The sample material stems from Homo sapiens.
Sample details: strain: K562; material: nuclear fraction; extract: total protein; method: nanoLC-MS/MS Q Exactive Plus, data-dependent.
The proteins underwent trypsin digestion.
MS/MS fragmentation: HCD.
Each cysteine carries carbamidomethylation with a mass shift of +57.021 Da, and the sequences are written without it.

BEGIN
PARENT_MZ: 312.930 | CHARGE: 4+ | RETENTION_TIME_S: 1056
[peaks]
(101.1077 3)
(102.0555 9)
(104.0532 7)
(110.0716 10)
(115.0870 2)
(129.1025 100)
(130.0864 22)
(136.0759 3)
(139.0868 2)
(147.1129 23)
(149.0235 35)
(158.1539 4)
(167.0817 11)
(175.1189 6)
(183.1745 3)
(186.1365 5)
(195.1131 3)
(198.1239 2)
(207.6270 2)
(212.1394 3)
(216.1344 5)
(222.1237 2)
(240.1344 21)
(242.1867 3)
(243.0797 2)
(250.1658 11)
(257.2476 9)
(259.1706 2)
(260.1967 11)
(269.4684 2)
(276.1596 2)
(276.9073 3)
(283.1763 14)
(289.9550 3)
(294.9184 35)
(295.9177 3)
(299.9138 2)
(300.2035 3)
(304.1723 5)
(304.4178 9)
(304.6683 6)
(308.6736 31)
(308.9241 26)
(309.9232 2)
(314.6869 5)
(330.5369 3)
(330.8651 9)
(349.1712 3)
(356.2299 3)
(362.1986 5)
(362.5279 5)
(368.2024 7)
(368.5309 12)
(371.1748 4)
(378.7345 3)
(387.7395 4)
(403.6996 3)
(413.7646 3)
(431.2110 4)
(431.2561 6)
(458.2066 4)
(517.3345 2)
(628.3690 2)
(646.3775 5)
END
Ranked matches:
  KQMSKEEKLK: 0.99
Formula: C53H97N15O17S
Theoretical neutral mass: 1247.6908 Da
Intensity explained: 57%
Interpreted peaks: 101.1077 a1, 102.0555 Imm-E, 104.0532 Imm-M, 129.1025 y1-H2O, 130.0864 y1-NH3, 147.1129 y1, 186.1365 y3-NH3^2+, 240.1344 b2-NH3, 242.1867 y2-H2O, 250.1658 y4-H2O^2+, 259.1706 y4^2+, 260.1967 y2, 308.6736 precursor-NH3^4+, 308.9241 precursor-NH3^4+ iso1, 314.6869 y5-H2O^2+, 368.2024 b9^3+, 371.1748 b3-NH3, 378.7345 y6-H2O^2+, 387.7395 y6^2+, 431.2110 b7^2+, 431.2561 y7^2+, 458.2066 b4-NH3, 517.3345 y4, 628.3690 y5-H2O, 646.3775 y5